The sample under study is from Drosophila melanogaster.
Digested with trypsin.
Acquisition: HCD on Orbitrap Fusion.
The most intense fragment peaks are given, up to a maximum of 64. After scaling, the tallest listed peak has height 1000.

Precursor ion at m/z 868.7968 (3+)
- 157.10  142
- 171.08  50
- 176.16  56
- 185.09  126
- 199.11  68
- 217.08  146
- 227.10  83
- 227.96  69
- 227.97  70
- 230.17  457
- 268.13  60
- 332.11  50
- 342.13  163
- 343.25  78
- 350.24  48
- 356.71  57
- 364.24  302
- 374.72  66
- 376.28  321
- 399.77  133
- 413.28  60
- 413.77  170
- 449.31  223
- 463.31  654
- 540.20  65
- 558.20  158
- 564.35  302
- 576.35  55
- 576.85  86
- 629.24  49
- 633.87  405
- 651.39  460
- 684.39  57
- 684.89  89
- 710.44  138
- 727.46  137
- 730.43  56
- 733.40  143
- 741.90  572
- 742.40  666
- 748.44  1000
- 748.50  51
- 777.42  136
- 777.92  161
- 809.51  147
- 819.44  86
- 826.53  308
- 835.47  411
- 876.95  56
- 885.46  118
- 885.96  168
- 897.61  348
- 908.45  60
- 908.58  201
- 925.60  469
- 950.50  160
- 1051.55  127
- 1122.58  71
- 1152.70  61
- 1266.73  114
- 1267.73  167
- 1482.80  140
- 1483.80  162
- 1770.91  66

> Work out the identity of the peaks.
748.44: y5, 742.40: b11++ iso1, 463.31: y2, 741.90: b11++, 925.60: b6, 651.39: y4, 230.17: whole tag, 835.47: y6, 633.87: b9++, 897.61: a6, 376.28: y1, 826.53: b5, 364.24: b4++, 564.35: y3, 908.58: b6-NH3, 413.77: b5++, 885.96: b14++ iso1, 1267.73: b9 iso1, 342.13: internal-PED, 1483.80: b11 iso1, 777.92: b12++ iso1, 950.50: y7, 558.20: internal-PEDTD, 809.51: b5-NH3, 217.08: internal-DT, 157.10: internal-SP-CO, 1482.80: b11, 710.44: b4-NH3, 727.46: b4, 777.42: b12++, 1051.55: y8, 185.09: internal-SP, 885.46: b14++, 1266.73: b9, 684.89: b10++ iso1, 227.10: internal-PE, 343.25: b1, 1122.58: y9, 199.11: internal-PE-CO, 374.72: y5++, 684.39: b10++, 876.95: b14-NH3++, 730.43: y5-H2O, 576.35: b8++, 332.11: internal-DTD, 629.24: internal-PEDTDA

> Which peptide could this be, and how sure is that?
[TMT6plex]-IRVEVVPEDTDATDSPSTSK[TMT6plex] [high]

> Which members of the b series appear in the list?
b1, b4, b5, b6, b8, b9, b10, b11, b12 and b14.

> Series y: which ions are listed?
y1, y2, y3, y4, y5, y6, y7, y8 and y9.

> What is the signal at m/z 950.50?
The signal at m/z 950.50 corresponds to y7, namely the last 7 residues (DSPSTSK), charge 1+.